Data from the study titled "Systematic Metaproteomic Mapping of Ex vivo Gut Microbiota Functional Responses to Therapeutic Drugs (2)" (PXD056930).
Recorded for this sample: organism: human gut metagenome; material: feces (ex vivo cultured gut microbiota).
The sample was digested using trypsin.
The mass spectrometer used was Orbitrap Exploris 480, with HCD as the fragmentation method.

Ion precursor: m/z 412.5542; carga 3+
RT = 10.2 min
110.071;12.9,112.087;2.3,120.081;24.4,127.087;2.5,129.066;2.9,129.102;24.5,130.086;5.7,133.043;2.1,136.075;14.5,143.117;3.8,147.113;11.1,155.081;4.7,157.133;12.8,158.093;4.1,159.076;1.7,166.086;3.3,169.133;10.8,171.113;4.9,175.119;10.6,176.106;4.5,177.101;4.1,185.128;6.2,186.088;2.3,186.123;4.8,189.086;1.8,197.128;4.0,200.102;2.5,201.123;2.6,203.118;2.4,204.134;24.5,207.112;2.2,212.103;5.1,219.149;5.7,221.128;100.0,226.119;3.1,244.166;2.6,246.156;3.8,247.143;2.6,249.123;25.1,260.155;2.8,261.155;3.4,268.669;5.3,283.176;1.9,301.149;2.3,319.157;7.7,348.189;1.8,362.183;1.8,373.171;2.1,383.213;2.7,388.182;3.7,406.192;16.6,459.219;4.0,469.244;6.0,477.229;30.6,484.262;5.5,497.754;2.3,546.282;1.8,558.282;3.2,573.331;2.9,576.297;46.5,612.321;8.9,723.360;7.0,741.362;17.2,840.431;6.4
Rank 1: LAGGPVEQTHAR
Assignment confidence: 99%
Modifications: none | Monoisotopic mass: 1234.6418 Da | Error: -0.9 ppm | Matched intensity: 18% | Bonds covered: 10 of 11 | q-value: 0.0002 | Precursor neutral mass: 1234.641 Da
Fragment assignments: immonium H at 110.071; immonium R-NH3 at 112.087; a2 at 157.133; y1-NH3 at 158.093; y1 at 175.119; b2 at 185.128; y2 at 246.156; y6-H2O++ at 362.183; y3 at 383.213; y8++ at 469.244; y4 at 484.262; y9++ at 497.754; y5 at 612.321; y6 at 741.362; y7 at 840.431